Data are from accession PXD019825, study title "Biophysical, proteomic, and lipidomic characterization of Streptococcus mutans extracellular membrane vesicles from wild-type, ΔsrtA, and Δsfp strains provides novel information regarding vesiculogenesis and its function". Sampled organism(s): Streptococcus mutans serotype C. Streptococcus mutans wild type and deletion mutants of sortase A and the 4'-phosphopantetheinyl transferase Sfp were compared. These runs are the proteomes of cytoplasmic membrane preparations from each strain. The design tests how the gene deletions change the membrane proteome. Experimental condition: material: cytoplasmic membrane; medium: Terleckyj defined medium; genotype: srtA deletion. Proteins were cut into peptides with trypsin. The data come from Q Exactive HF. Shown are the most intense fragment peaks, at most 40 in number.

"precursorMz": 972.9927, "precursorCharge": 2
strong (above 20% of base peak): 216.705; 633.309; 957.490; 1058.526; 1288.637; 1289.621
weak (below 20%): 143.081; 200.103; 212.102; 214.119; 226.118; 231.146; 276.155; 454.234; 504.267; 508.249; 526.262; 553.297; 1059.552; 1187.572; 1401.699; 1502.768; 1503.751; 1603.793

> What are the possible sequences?
AAAQTTLTETPQVEVEEK [0.99]

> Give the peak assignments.
143.08  b2
200.10  internal AQ
214.12  b3
226.12  internal PQ
276.16  y2
504.27  y4
526.26  b6-18
553.30  internal PQVEV
633.31  y5
957.49  y8
1058.53  y9
1187.57  y10
1288.64  y11
1401.70  y12
1502.77  y13
1603.79  y14

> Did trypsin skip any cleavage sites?
No missed sites.

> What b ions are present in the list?
b2 and b3.

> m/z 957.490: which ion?
m/z 957.490: y8, the last 8 residues (PQVEVEEK), charge 1+.